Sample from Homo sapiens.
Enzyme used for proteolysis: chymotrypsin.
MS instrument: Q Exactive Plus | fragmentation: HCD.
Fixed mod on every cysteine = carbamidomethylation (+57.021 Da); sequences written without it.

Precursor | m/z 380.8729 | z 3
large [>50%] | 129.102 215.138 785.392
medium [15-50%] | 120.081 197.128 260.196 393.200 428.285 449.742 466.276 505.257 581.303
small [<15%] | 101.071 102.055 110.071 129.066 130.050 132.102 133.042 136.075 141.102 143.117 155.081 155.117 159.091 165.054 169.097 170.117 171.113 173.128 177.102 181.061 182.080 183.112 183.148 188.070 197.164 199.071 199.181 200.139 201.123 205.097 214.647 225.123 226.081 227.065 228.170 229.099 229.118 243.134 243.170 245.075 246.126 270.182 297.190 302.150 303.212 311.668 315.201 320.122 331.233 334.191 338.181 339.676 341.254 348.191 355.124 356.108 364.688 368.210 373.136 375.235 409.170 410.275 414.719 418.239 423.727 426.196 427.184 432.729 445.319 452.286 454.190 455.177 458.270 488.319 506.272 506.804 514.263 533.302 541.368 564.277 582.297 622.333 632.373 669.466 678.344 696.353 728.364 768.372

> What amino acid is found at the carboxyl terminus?
Y (tyrosine).

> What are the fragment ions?
y1 +Y = 182.08 | y2 +R = 338.18 | y3 +K = 466.28 | y4 +D = 581.30 | y5 +F = 728.36 | y5^2+ = 364.69 | y6 +G = 785.39 | y6^2+ = 393.20 | y7^2+ +I = 449.74 | y8^2+ +E = 514.26 | b2 +IE = 243.13 | y4-17 = 564.28 | y6-17 = 768.37 | y8-18^2+ = 505.26 | b2-18 = 225.12 | a2 = 215.14 | IG-28 internal = 143.12 | IG internal = 171.11 | GF-28 internal = 177.10 | GF internal = 205.10 | GFD internal = 320.12 | E immonium = 102.06 | F immonium = 120.08 | Y immonium = 136.08

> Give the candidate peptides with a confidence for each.
1) IEIGFDKRY (prob. 0.99)

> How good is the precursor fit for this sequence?
From the calculated m/z, 380.8731, an error of -0.6 ppm follows.

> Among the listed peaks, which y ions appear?
y1, y2, y3, y4, y5, y6, y7 and y8.